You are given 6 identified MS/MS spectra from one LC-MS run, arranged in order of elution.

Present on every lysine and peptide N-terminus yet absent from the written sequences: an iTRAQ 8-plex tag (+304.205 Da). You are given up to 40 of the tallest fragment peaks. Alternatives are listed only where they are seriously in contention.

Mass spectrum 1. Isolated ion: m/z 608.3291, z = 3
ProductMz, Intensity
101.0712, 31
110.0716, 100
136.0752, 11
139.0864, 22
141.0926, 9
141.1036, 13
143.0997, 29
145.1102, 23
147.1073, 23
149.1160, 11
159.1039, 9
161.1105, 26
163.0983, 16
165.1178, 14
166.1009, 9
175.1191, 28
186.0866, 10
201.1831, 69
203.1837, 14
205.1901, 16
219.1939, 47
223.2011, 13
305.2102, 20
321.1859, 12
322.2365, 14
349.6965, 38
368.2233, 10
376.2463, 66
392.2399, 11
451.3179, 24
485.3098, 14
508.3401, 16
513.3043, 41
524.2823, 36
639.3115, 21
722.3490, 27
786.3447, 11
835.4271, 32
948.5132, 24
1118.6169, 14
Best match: AHQGLLLM[Oxidation]DTTFR, 0.99
Mass error: -3.3 ppm
Intensity explained: 53%
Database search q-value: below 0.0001
Explained peaks:
  101.0712 Q immonium
  110.0716 H immonium
  175.1191 y1
  305.2102 tag ion
  321.1859 b3++
  349.6965 b4++
  376.2463 b1
  485.3098 a2
  513.3043 b2
  524.2823 y4
  639.3115 y5
  722.3490 y6-CH4SO
  786.3447 y6
  835.4271 y7-CH4SO
  948.5132 y8-CH4SO
  1118.6169 y10-CH4SO

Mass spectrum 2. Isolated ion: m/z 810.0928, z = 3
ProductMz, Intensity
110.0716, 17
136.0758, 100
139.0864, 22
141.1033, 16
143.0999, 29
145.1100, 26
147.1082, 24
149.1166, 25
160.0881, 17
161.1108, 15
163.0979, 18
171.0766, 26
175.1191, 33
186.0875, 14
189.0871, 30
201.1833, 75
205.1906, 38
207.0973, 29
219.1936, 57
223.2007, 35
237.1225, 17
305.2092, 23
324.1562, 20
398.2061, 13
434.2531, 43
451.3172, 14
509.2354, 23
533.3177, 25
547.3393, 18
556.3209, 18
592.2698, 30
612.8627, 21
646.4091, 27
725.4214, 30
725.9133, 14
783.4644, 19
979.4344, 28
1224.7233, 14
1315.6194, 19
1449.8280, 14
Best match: ENMKLPQPPEGQTYST, 0.90
Mass error: +0.0 ppm
Intensity explained: 36%
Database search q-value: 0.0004
Protein match: Ubiquitin-conjugating enzyme E2 variant 2 (A0A3Q1FYY5)
Explained peaks:
  136.0758 Y immonium
  189.0871 y2-H2O
  207.0973 y2
  305.2092 tag ion
  324.1562 internal PPE
  434.2531 b1
  509.2354 internal PPEGQ
  556.3209 b4++
  612.8627 b5++
  725.4214 b7++
  979.4344 y9
  1224.7233 b5
  1449.8280 b7

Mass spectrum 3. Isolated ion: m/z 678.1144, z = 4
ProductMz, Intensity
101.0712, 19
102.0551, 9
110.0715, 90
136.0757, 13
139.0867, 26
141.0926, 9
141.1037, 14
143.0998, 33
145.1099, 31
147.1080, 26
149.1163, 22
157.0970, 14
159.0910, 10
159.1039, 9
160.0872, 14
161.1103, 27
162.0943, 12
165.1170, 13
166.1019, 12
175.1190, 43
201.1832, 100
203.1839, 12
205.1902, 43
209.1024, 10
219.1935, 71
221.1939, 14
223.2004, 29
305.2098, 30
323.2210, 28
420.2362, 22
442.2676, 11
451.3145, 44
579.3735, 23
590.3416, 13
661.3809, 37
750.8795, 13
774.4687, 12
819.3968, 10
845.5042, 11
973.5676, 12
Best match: DLGAIAQVHAENGDIIAEEQRR, 0.90
Mass error: +5.0 ppm
Intensity explained: 29%
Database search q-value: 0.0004
Protein match: Dihydropyrimidinase-related protein 2 (A0A3Q1EW07)
Explained peaks:
  101.0712 Q immonium
  102.0551 E immonium
  110.0715 H immonium
  175.1190 y1
  420.2362 b1
  590.3416 b3
  661.3809 b4
  750.8795 y13++
  774.4687 b5
  819.3968 y14++
  845.5042 b6
  973.5676 b7

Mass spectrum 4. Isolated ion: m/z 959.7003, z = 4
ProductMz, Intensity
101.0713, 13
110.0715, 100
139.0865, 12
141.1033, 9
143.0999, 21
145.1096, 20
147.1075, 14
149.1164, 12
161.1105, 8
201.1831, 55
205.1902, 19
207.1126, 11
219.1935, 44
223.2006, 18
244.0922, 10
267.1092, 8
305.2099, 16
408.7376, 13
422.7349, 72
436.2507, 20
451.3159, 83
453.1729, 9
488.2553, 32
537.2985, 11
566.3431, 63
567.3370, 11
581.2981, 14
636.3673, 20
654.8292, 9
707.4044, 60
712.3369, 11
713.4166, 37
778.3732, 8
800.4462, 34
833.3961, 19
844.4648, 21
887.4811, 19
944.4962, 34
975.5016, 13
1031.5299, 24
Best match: MTVAHMWFDNQIHEADTTEDQSGSSFDK, 0.99
Mass error: +0.2 ppm
Intensity explained: 73%
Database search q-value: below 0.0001
Explained peaks:
  101.0713 Q immonium
  110.0715 H immonium
  244.0922 internal DQ
  267.1092 internal HE
  305.2099 tag ion
  422.7349 b5++
  436.2507 b1
  451.3159 y1
  453.1729 internal HEAD
  488.2553 b6++
  537.2985 b2
  566.3431 y2
  581.2981 b7++
  636.3673 b3
  654.8292 b8++
  707.4044 b4
  712.3369 b9++
  713.4166 y3
  800.4462 y4
  833.3961 b11++
  844.4648 b5
  887.4811 y5
  944.4962 y6
  975.5016 b6
  1031.5299 y7

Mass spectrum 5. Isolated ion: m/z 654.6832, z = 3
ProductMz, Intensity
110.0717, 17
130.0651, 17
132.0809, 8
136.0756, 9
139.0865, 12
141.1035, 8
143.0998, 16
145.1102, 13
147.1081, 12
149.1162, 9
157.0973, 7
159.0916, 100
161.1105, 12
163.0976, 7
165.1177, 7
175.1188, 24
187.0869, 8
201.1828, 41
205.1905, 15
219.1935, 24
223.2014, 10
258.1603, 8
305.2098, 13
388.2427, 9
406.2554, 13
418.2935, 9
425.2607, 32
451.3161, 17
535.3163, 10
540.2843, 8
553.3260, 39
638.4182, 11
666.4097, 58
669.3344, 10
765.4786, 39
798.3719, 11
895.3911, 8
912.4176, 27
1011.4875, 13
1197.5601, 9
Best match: TFLVWVNEEDHLR, 0.99
Mass error: -1.8 ppm
Intensity explained: 61%
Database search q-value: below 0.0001
Explained peaks:
  110.0717 H immonium
  159.0916 W immonium
  175.1188 y1
  305.2098 tag ion
  406.2554 b1
  425.2607 y3
  535.3163 b2-H2O
  540.2843 y4
  553.3260 b2
  638.4182 a3
  666.4097 b3
  669.3344 y5
  765.4786 b4
  798.3719 y6
  895.3911 y7-NH3
  912.4176 y7
  1011.4875 y8
  1197.5601 y9

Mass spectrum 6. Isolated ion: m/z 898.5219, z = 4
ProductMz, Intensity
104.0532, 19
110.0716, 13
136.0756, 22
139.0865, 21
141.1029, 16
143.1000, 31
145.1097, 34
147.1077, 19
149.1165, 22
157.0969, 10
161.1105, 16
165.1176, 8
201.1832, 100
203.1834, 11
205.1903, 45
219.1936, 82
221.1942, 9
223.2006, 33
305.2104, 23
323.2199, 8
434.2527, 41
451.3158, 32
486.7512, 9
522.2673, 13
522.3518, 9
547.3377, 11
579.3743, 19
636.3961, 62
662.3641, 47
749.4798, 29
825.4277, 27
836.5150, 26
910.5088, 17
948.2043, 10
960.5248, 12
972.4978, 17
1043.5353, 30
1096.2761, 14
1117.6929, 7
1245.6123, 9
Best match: ELDYFAMALEKPQRPFLAILGGAK, 0.99
Mass error: +3.4 ppm
Intensity explained: 47%
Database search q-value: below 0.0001
Explained peaks:
  104.0532 M immonium
  136.0756 Y immonium
  305.2104 tag ion
  434.2527 b1
  451.3158 y1
  522.3518 y2
  547.3377 b2
  579.3743 y3
  636.3961 y4
  662.3641 b3
  749.4798 y5
  825.4277 b4
  836.5150 y13++
  910.5088 b18+++
  948.2043 b19+++
  960.5248 b11++
  972.4978 b5
  1043.5353 b6
  1245.6123 b8

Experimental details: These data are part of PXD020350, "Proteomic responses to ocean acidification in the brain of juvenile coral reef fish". Sample organism: Acanthochromis polyacanthus. Sample conditions: material: whole brain; time: juvenile, 5 weeks old; extract: protein, tryptic peptides, SCX fractionated; mixed channels: control and elevated CO2 (short-term, long-term, inter-generational) for sensitive and tolerant parental phenotypes. The proteins were cleaved with trypsin. Instrument | Q Exactive HF.